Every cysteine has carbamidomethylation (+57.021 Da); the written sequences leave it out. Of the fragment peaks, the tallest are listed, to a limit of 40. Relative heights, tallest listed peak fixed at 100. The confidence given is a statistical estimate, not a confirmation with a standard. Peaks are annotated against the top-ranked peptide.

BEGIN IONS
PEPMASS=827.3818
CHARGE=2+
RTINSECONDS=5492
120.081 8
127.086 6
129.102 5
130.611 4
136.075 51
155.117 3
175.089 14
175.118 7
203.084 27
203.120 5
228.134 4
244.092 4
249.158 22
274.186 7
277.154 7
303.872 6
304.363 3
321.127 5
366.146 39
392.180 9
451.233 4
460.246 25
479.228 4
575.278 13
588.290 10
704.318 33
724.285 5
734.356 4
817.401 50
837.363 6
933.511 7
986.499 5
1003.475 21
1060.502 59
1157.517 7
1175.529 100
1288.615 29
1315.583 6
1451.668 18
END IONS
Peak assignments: 136.075 is imm Y, 175.089 is a_2, 175.118 is y_1, 203.084 is b_2, 249.158 is YI-28 internal, 274.186 is y_2, 277.154 is YI internal, 366.146 is b_3, 392.180 is YID internal, 451.233 is a_4, 460.246 is y_4, 479.228 is b_4, 575.278 is y_5, 704.318 is y_6, 817.401 is y_7, 837.363 is b_7, 1003.475 is y_8, 1060.502 is y_9, 1157.517 is y_10-18, 1175.529 is y_10, 1288.615 is y_11, 1451.668 is y_12
Proposed sequence: AMYIDGWIEDGEVR
Posterior probability: 99%
Chemical formula: C73H108N18O24S | Theoretical neutral mass: 1652.7505 Da | Mass error: -0.9 ppm | Explained intensity: 86% | Bonds covered: 11 of 13 | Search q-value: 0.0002 | Neutral mass: 1652.749 Da | Residues whose order the peaks leave open: A1-M2, G11-E12

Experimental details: Conditions of this sample: strain: C57BL/6J; material: feces; treatment: 20% casein protein diet. The proteins were cleaved with trypsin. Note that the data were acquired on Q Exactive HF with HCD fragmentation.